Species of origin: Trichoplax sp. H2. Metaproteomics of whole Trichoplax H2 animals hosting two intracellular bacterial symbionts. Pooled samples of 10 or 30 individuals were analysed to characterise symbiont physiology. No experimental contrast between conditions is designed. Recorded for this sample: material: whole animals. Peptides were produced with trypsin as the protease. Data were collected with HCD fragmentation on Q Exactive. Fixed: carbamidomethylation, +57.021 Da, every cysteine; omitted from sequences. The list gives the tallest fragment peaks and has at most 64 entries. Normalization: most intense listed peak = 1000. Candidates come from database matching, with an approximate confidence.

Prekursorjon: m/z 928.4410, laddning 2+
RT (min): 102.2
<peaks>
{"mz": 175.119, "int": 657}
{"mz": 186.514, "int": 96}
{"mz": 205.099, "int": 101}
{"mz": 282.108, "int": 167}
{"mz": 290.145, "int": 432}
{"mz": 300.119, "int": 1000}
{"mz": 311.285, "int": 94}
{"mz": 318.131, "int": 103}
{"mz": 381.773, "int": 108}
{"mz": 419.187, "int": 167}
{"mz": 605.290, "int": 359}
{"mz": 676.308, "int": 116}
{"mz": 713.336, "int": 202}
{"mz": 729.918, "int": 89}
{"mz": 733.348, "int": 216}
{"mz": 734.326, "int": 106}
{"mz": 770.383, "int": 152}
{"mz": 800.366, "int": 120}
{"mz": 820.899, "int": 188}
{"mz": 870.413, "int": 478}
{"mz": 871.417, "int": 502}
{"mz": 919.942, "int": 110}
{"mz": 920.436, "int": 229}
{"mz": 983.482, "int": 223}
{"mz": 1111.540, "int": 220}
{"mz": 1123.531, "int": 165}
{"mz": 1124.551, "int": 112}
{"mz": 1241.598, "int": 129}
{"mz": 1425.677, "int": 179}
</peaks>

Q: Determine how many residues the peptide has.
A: The peptide is 16 residues long.

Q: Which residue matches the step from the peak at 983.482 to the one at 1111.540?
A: The residue matching the gap of 128.058 is glutamine (Q), residue mass 128.059.

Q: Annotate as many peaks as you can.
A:
175.119  y1 +R
290.145  y2 +D
419.187  y3 +E
605.290  y5 +SV
733.348  y6 +Q
870.413  y7 +H
983.482  y8 +L
1111.540  y9 +Q
1425.677  y12 +GQE
713.336  y12(2+)
318.131  b3 +DTT
1123.531  b10
676.308  y11-17(2+)
300.119  b3-18
919.942  precursor-17(2+)
871.417  y7+i
920.436  precursor-17(2+)+i

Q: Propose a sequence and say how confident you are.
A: DTTIGQEQLHQSVEDR, 0.99

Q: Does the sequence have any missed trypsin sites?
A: Zero.